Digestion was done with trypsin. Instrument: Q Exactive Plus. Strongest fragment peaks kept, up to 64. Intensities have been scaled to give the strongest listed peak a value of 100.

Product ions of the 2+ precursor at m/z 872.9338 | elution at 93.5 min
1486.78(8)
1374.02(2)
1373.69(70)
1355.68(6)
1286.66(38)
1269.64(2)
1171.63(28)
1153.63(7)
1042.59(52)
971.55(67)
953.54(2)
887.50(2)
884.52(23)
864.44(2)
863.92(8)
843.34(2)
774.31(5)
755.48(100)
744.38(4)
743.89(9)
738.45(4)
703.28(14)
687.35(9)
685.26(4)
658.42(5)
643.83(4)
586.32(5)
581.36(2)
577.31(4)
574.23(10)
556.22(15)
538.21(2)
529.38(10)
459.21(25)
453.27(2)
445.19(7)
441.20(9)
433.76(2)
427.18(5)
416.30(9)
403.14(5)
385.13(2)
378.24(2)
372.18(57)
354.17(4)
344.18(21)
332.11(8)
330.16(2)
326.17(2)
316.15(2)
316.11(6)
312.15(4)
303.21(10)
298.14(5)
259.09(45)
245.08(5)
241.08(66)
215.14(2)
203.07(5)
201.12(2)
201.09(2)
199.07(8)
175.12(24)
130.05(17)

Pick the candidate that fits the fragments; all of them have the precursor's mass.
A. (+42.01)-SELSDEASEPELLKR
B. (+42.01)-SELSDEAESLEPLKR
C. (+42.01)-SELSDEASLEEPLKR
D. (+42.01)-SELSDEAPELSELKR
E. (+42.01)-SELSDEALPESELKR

A
The b and y ion matches total 24 for A, 21 for B, 21 for C, 20 for D and 20 for E.

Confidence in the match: confident
Fragment ions:
- y1, 175.12
- y2, 303.21
- y3, 416.30
- y4, 529.38
- y5, 658.42
- y6, 755.48
- y7, 884.52
- y8, 971.55
- y9, 1042.59
- y10, 1171.63
- y10²⁺, 586.32
- y11, 1286.66
- y11²⁺, 643.83
- y12, 1373.69
- y12²⁺, 687.35
- y13, 1486.78
- y13²⁺, 743.89
- b1, 130.05
- b2, 259.09
- b3, 372.18
- b4, 459.21
- b5, 574.23
- b6, 703.28
- b7, 774.31
- y6-NH3, 738.45
- y7-H2O²⁺, 433.76
- y8-H2O, 953.54
- y10-H2O, 1153.63
- y10-H2O²⁺, 577.31
- y11-NH3, 1269.64
- y12-H2O, 1355.68
- b2-H2O, 241.08
- b3-H2O, 354.17
- b4-H2O, 441.20
- b5-H2O, 556.22
- b6-H2O, 685.26
- b8-H2O, 843.34
- a3, 344.18
- precursor-H2O²⁺, 863.92
- int(EA), 201.09
- int(LS), 201.12
- int(SD), 203.07
- int(DE), 245.08
- int(LSD-H2O), 298.14
- int(ELS-H2O), 312.15
- int(DEA), 316.11
- int(LSD), 316.15
- int(ELS), 330.16
- int(SDE), 332.11
- int(SDEA), 403.14
- int(ELSD), 445.19
- int(PELL), 453.27
- int(PELLK), 581.36